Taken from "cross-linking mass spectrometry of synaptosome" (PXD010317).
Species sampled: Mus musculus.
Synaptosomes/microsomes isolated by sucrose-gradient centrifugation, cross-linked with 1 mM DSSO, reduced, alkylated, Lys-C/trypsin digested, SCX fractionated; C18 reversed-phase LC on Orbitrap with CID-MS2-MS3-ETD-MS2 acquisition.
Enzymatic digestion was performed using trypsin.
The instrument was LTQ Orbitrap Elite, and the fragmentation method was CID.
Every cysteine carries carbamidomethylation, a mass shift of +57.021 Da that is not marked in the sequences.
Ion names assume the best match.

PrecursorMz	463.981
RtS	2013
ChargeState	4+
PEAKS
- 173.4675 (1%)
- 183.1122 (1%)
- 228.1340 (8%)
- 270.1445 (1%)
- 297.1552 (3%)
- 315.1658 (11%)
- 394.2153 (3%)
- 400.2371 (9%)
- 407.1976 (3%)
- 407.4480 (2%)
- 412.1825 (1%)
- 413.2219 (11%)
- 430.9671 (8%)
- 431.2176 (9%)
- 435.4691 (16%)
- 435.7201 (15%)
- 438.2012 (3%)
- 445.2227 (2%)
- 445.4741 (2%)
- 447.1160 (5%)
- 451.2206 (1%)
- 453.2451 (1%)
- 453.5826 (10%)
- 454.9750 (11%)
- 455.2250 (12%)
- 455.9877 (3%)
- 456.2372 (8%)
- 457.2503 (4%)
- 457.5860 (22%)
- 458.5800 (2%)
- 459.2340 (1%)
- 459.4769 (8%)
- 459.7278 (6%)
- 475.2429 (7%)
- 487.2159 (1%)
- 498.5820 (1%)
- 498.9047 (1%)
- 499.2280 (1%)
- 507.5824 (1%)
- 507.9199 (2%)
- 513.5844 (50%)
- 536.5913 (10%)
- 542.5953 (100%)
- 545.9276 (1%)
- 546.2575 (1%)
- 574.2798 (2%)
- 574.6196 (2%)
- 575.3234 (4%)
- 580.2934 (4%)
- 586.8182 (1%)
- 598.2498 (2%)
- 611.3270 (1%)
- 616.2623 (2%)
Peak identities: y11^3 (394.2153); y12^3 (413.2219); y13^3 (456.2372); y14^3 (475.2429); y15^3 (513.5844); y16^3 (542.5953); y16^4 (407.1976); y17^3 (580.2934); y17^4 (435.4691); b3 (228.1340); b4 (315.1658); b6 (487.2159); b7 (616.2623); b4-18 (297.1552); b5-18 (412.1825); b7-18 (598.2498); precursor-18^4 (459.4769); precursor-17^4 (459.7278); y16^4 iso1 (407.4480); y17^4 iso1 (435.7201)
Leading candidate: GGLSDGEGPPGGRGEAQRR
Conf.: fairly high, 90%
Mods: none
Molecular formula: C73H121N29O28
Intensity explained: 66%
Cleavages seen: 7 of 18
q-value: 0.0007
Organism: Mus musculus